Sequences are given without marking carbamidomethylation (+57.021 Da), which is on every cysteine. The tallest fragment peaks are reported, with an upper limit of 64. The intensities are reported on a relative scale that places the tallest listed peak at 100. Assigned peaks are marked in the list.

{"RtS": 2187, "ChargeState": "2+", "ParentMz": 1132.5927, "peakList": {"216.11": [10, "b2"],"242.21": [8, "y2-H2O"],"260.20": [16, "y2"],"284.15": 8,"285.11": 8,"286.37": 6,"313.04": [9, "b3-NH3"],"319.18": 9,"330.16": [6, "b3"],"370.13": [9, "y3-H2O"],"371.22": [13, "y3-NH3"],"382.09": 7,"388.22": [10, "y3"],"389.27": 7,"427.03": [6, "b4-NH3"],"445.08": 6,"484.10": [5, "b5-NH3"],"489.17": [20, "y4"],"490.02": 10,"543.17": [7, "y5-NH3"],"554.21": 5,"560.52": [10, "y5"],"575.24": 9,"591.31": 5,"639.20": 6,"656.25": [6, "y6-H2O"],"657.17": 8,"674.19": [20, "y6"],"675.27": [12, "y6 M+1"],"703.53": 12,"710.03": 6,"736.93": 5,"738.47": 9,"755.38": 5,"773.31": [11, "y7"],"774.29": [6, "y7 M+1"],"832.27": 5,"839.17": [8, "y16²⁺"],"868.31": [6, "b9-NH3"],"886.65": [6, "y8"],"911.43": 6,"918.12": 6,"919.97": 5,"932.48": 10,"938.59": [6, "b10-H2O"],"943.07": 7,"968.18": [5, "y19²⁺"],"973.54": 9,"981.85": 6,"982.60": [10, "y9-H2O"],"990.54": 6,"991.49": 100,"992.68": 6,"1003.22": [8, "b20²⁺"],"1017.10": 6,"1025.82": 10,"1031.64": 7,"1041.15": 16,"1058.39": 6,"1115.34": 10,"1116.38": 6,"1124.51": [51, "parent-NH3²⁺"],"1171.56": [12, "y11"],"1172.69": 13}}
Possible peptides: {"SQNNGSLALAHNGNLVNATQLK": 0.99}
Modified residues: none; Calculated monoisotopic mass: 2263.1669 Da; Mass error: +1.7 ppm; Intensity explained: 44%; Bond coverage: 11 of 21; From protein: Amidophosphoribosyltransferase (purF, P00497); Location: 102-123; Species: Bacillus subtilis; Observed mass: 2263.171 Da; Residues whose order the peaks leave open: S1-Q2, N4-S6, L7-H11, N12-N14, L21-K22

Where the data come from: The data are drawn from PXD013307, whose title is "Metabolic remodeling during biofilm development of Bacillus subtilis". Sample species: Bacillus subtilis subsp. subtilis NCIB 3610 = ATCC 6051 = DSM 10. Sample conditions: strain: NCIB 3610; material: pellicle biofilm cells; time: 28 h. enzyme=trypsin. The experiment used HCD for fragmentation. Fragment m/z values are accurate only to about 0.5.